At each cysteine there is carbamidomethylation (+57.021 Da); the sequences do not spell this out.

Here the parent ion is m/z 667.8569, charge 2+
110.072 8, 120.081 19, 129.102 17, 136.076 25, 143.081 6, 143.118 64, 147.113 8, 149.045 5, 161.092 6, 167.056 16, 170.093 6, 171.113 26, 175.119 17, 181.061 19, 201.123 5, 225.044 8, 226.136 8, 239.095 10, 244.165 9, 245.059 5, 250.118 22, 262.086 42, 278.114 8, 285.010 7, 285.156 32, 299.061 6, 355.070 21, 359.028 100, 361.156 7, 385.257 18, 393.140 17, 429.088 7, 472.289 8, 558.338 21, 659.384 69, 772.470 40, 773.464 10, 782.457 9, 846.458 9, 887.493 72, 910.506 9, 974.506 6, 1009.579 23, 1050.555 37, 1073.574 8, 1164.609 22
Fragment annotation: y1-H2O at 129.102 | imm. Y at 136.076 | a2 at 143.118 | y1 at 147.113 | b2 at 171.113 | y2 at 244.165 | internal NY-CO at 250.118 | internal NY at 278.114 | b3 at 285.156 | internal NYD at 393.140 | y5 at 558.338 | y6 at 659.384 | y7 at 772.470 | y8 at 887.493 | y9 at 1050.555 | y10 at 1164.609
Likeliest peptide: GINYDITSARPK - 99%
Chemical formula: C58H95N17O19 | Theoretical neutral mass: 1333.6990 Da | Precursor mass error: +0.2 ppm | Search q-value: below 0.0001 | From protein: glutathione transferase (A0A3Q7HVQ8) | Residues: 190-201 | Organism: Solanum lycopersicum | Neutral mass: 1333.699 Da | Order taken from the database: G1-I2, S8-R10

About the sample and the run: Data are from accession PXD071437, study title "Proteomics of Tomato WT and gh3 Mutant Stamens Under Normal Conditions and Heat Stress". The specimen is from Solanum lycopersicum. Experimental condition: strain: Micro-Tom; material: stamens from 10 mm floral buds. The proteins underwent trypsin digestion. Note that the instrument was Q Exactive.